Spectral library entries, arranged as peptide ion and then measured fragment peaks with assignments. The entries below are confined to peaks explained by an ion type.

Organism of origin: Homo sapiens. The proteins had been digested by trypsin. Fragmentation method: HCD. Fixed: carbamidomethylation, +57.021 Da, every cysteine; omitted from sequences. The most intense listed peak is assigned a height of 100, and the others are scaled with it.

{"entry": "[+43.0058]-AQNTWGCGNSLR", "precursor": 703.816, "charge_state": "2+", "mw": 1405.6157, "data": [[101.0713, 16, "imm Q"], [115.0505, 13, "b1"], [159.0914, 6, "imm W"], [175.1189, 15, "y1"], [215.1134, 6, "a2"], [216.0975, 10, "int(NT)"], [226.0820, 5, "b2-NH3"], [243.1084, 26, "b2"], [326.1461, 6, "int(QNT-H2O)"], [344.1559, 5, "int(QNT)"], [357.1499, 9, "b3"], [375.2343, 9, "y3"], [440.1888, 16, "b4-H2O"], [458.1982, 20, "b4"], [546.3000, 18, "y5"], [573.7574, 8, "y10-H2O^2"], [637.7863, 14, "y11-H2O^2"], [706.3297, 18, "y6"], [746.3220, 6, "y7-NH3"], [763.3508, 100, "y7"], [949.4304, 59, "y8"], [1050.4816, 22, "y9"], [1146.4998, 5, "y10-H2O"], [1147.4956, 10, "y10-NH3"], [1164.5212, 22, "y10"]]}
Probability correct: 99%

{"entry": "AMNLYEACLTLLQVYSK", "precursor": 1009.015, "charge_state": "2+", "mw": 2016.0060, "data": [[147.1125, 10, "y1"], [175.0899, 20, "a2"], [200.1390, 22, "int(NL-CO)"], [203.0848, 26, "b2"], [228.1338, 19, "int(NL)"], [234.1447, 23, "y2"], [246.0902, 13, "int(MN)"], [317.1274, 100, "b3"], [391.1964, 15, "int(NLY)"], [397.2069, 47, "y3"], [402.2159, 26, "a4"], [430.2109, 35, "b4"], [496.2751, 29, "y4"], [593.2771, 12, "b5"], [607.3093, 10, "y5-NH3"], [624.3347, 33, "y5"], [722.3114, 9, "b6"], [737.4186, 35, "y6"], [850.5030, 22, "y7"], [951.5512, 37, "y8"], [1064.6353, 24, "y9"], [1224.6647, 42, "y10"], [1295.7020, 55, "y11"], [1424.7476, 58, "y12"], [1587.8087, 44, "y13"]]}
Probability correct: 99%

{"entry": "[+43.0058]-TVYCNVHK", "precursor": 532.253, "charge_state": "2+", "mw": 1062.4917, "data": [[74.0608, 26, "imm T"], [84.0813, 8, "imm K-NH3"], [110.0714, 11, "imm H"], [117.0660, 9, "a1"], [129.1022, 10, "y1-H2O"], [130.0863, 10, "y1-NH3"], [136.0757, 33, "imm Y"], [145.0607, 39, "b1"], [147.1126, 25, "y1"], [226.1185, 52, "b2-H2O"], [244.1292, 12, "b2"], [266.1608, 13, "y2-H2O"], [284.1714, 32, "y2"], [324.1015, 5, "int(YC)"], [374.1488, 4, "int(CNV)"], [383.2397, 6, "y3"], [410.6917, 42, "y6^2"], [460.2249, 14, "y7^2"], [497.2830, 12, "y4"], [523.7407, 9, "precursor-NH3^2"], [640.2881, 5, "y5-NH3"], [657.3140, 44, "y5"], [803.3494, 4, "y6-NH3"], [820.3757, 100, "y6"], [919.4433, 18, "y7"]]}
Probability correct: 99%